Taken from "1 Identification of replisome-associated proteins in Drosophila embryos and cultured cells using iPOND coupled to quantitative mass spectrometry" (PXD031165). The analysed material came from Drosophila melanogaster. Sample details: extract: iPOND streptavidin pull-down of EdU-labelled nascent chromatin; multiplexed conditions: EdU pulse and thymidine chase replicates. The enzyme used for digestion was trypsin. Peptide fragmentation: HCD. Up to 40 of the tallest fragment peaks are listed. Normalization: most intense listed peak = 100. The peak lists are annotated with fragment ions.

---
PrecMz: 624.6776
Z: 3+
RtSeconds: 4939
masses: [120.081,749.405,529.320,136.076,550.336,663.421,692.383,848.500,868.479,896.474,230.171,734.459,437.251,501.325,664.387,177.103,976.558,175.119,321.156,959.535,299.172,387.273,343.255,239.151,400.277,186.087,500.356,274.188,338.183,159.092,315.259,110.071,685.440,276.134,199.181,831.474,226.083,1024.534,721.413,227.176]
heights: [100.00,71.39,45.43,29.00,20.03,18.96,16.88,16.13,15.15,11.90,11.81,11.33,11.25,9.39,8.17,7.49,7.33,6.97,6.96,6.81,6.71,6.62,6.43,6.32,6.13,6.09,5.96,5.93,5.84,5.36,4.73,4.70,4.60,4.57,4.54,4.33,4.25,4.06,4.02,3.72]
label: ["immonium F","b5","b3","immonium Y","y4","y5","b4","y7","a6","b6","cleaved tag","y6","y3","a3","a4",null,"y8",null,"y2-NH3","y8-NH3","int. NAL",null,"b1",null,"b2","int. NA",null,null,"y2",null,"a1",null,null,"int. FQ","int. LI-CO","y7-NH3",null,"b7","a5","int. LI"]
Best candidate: (+229.16)-LGEYGFQNALIVRY
Probability: 0.99
Monoisotopic mass: 1871.0144 Da
Precursor mass error: -1.8 ppm
Backbone bonds with an ion: 12 of 13
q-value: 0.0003
Source protein: Albumin (ALB, P02769)
Measured neutral mass: 1871.011 Da
Cleavage: one end was not made by the enzyme
Residues whose order the peaks leave open: R13-Y14